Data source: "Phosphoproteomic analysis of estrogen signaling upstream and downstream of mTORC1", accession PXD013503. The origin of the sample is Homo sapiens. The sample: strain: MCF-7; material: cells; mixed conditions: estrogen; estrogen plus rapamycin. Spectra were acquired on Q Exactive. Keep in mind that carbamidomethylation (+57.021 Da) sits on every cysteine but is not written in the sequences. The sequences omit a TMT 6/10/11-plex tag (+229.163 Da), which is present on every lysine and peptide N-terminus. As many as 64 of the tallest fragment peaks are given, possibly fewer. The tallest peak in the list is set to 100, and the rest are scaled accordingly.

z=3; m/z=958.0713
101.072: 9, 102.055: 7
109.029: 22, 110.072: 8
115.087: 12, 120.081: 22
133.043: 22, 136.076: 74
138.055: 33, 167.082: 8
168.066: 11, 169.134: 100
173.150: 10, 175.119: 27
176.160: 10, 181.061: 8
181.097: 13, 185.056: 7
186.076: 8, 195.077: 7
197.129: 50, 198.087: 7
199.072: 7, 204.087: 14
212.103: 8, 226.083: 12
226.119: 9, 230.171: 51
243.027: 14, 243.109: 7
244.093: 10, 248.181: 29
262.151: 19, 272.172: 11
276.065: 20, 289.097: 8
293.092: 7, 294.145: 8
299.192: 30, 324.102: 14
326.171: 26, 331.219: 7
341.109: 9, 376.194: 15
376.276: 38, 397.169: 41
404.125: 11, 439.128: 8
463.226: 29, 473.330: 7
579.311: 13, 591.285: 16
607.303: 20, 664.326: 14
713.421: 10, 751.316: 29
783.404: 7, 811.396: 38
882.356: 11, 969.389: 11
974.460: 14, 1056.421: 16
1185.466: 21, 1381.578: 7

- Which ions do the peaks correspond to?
  101.07 imm(Q) | 102.06 imm(E) | 120.08 imm(F) | 133.04 imm(C(cam)) | 136.08 imm(Y) | 175.12 y1 | 230.17 whole tag | 262.15 y2 | 326.17 int. PVE | 376.19 y3 | 397.17 b1 | 404.13 int. CDQ | 439.13 int. YCD | 463.23 y4 | 579.31 a3 | 591.29 y5 | 607.30 b3 | 664.33 b4 | 713.42 b5-H3PO4 | 751.32 y6 | 783.40 a5 | 811.40 b5 | 882.36 y7 | 969.39 y8 | 974.46 b6 | 1056.42 y9 | 1185.47 y10 | 1381.58 y12

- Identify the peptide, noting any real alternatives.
  S(ph)PLGFYCDQNPVESSMCQSNSR
Probability: 99%

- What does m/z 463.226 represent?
  m/z 463.226 is y4: the last 4 residues (SNSR), charge 1+.